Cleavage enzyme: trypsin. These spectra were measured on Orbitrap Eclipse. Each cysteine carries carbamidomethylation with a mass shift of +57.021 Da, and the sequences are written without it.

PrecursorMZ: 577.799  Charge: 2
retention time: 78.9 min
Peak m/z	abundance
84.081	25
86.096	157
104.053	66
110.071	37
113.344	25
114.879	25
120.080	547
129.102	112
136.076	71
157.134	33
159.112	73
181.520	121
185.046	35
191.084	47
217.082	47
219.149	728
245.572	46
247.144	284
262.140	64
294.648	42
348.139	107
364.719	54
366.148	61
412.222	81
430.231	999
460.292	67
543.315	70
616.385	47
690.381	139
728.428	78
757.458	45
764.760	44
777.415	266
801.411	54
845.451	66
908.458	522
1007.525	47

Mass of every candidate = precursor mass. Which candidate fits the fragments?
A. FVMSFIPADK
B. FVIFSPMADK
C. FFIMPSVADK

Option A: FVMSFIPADK. Totals of matched b and y ions: 8 for A, 4 for B and 2 for C.

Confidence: 0.99
Peak assignments: 84.081 is imm K-NH3; 86.096 is imm L/I; 104.053 is imm M; 120.080 is imm F; 129.102 is y1-H2O; 219.149 is a2; 247.144 is b2; 262.140 is y2; 348.139 is internal MSF-H2O; 366.148 is internal MSF; 412.222 is y4-H2O; 430.231 is y4; 543.315 is y5; 690.381 is y6; 777.415 is y7; 908.458 is y8; 1007.525 is y9